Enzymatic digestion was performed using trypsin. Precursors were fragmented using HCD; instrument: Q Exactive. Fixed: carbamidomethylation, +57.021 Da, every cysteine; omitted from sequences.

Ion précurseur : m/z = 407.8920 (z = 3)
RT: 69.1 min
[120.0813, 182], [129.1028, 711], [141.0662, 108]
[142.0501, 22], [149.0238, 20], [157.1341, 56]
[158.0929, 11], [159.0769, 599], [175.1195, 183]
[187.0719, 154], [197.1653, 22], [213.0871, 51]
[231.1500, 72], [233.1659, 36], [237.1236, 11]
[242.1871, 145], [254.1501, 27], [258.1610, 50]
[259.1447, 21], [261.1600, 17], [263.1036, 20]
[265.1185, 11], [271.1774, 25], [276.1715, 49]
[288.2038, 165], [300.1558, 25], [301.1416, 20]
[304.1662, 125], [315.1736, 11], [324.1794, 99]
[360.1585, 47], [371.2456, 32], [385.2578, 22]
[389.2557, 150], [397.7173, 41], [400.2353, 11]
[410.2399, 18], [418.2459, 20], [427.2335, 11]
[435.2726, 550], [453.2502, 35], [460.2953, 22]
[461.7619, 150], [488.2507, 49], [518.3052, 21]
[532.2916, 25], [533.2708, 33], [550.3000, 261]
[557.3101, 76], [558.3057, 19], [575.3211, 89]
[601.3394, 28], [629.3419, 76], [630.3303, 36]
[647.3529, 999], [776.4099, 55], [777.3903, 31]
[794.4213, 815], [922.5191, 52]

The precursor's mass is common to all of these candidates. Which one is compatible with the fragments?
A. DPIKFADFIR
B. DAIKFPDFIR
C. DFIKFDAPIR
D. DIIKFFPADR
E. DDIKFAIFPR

Candidate B: DAIKFPDFIR.

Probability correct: 99%
Assignments: 647.35 [y_5], 794.42 [y_6], 159.08 [a_2], 435.27 [y_3], 550.30 [y_4], 175.12 [y_1], 120.08 [Imm-F], 288.20 [y_2], 187.07 [b_2], 389.26 [int. IKF], 461.76 [y_7(2+)], 242.19 [int. IK], 324.18 [y_5(2+)], 575.32 [b_5], 557.31 [b_5-H2O], 629.34 [y_5-H2O], 776.41 [y_6-H2O], 922.52 [y_7], 213.09 [int. PD], 276.17 [int. KF], 488.25 [int. KFPD], 360.16 [int. FPD], 397.72 [y_6(2+)], 630.33 [y_5-NH3], 233.17 [int. FI-CO], 453.25 [y_7-NH3(2+)], 533.27 [y_4-NH3], 777.39 [y_6-NH3], 300.16 [b_3], 271.18 [y_2-NH3], 532.29 [y_4-H2O], 460.30 [int. AIKF], 518.31 [y_8(2+)], 418.25 [y_3-NH3], 263.10 [int. DF], 410.24 [b_4-H2O], 261.16 [int. FI], 158.09 [y_1-NH3], 315.17 [y_5-H2O(2+)]